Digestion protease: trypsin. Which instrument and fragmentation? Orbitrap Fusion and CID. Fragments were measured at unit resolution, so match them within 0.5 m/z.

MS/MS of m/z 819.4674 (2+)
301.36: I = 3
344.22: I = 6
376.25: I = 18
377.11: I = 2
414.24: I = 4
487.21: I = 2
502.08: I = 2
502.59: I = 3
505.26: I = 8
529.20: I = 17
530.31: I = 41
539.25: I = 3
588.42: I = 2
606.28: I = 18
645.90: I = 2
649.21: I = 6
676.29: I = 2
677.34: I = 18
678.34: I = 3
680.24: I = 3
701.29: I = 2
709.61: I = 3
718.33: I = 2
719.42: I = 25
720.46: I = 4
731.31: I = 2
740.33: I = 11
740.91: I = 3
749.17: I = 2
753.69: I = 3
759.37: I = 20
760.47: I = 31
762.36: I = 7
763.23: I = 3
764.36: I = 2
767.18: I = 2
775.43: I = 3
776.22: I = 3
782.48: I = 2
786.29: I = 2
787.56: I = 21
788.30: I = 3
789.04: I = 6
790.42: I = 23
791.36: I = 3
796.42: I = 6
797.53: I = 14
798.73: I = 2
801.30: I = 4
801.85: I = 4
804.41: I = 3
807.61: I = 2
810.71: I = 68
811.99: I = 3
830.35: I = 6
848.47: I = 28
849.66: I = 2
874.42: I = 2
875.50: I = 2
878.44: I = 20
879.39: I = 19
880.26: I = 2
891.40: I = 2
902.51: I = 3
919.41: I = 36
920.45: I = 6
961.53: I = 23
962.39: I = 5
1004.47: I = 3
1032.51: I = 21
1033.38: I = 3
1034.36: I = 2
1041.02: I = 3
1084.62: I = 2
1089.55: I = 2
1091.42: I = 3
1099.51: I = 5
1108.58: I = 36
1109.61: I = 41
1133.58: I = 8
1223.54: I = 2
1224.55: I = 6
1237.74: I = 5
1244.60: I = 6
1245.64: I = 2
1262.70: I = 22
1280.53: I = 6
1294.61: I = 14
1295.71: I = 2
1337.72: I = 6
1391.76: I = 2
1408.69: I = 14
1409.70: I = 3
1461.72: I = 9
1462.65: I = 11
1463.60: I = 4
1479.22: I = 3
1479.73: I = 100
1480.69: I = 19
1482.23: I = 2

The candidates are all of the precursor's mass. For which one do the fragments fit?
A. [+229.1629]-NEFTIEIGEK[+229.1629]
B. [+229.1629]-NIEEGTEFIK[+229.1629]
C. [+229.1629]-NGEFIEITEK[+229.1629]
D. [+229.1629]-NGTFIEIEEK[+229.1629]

C. Tally of matched b and y ions: 7 for A, 4 for B, 17 for C and 12 for D.

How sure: 99%
Peak annotations:
b1 344.22
y1 376.25
y1 M+1 377.11
y2-H2O 487.21
y2 505.26
b3 530.31
y3-H2O 588.42
y3 606.28
b4 677.34
b4 M+1 678.34
y4 719.42
y4 M+1 720.46
a5 762.36
b5 790.42
b5 M+1 791.36
precursor-H2O²⁺ 810.71
y5 848.47
y5 M+1 849.66
b6-NH3 902.51
b6 919.41
b6 M+1 920.45
y6 961.53
y6 M+1 962.39
b7 1032.51
b7 M+1 1033.38
y7 1108.58
b8 1133.58
y8 1237.74
b9-H2O 1244.60
b9 1262.70
y9 1294.61
y9 M+1 1295.71